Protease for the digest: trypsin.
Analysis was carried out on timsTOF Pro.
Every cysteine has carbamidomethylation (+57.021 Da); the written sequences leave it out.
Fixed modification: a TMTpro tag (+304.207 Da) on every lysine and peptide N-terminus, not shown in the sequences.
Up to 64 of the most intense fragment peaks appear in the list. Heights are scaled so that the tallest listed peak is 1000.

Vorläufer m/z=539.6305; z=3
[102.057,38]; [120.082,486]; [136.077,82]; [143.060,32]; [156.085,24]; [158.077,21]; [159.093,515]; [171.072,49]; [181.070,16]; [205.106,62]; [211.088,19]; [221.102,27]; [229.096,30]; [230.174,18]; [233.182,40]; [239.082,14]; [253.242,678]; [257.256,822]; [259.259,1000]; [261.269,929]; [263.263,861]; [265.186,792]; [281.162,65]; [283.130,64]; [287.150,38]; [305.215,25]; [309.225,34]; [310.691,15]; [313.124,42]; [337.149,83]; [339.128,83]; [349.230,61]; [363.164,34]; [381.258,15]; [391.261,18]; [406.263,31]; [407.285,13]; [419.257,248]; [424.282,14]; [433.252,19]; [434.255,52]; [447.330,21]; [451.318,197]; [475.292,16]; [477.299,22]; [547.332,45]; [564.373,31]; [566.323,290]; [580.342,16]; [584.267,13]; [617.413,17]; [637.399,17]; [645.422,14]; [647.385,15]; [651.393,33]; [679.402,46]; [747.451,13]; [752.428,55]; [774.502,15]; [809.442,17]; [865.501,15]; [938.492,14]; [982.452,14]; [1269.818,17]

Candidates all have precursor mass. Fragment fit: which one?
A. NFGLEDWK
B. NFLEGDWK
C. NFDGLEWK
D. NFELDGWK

Choose B, NFLEGDWK.

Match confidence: 0.90
Ions assigned:
ion	m/z
imm(W)	159.093
imm(F)	120.082
b2+	566.323
b1+	419.257
y1+	451.318
y3+	752.428
b3+	679.402
intact tag	305.215
a1+	391.261
y2+	637.399
y4+	809.442
y2-NH3++	310.691
y5+	938.492